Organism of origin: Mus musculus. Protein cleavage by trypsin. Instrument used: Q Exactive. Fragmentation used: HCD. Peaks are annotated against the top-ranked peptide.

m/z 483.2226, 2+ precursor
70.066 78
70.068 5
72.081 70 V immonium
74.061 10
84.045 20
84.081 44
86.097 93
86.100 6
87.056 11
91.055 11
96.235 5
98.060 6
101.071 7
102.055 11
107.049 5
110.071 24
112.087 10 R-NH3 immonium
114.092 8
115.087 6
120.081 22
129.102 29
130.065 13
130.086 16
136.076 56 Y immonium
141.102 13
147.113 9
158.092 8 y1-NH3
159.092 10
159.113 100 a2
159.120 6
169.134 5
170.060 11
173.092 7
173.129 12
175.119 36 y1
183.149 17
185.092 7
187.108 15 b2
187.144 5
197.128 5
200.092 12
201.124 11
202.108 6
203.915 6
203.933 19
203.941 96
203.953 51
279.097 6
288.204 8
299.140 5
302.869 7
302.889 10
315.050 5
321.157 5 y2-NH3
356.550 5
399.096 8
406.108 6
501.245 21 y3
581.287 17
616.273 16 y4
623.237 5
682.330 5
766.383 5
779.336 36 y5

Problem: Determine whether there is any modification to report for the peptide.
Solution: No, nothing to report.

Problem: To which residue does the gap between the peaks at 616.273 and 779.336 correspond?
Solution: The gap equals 163.063 and corresponds to tyrosine (Y), which has a residue mass of 163.063.

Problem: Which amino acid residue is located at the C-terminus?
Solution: Arginine (R)

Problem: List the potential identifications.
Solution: SVYDYYR (prob. 95%)

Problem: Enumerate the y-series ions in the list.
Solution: y1, y3, y4 and y5.

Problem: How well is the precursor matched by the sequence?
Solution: Computed m/z 483.2218, giving +1.7 ppm error.

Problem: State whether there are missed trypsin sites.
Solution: It has none.

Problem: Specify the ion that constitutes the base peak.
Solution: m/z: 159.113 | Ion: a2 | Description: the first 2 residues (SV), charge 1+, minus CO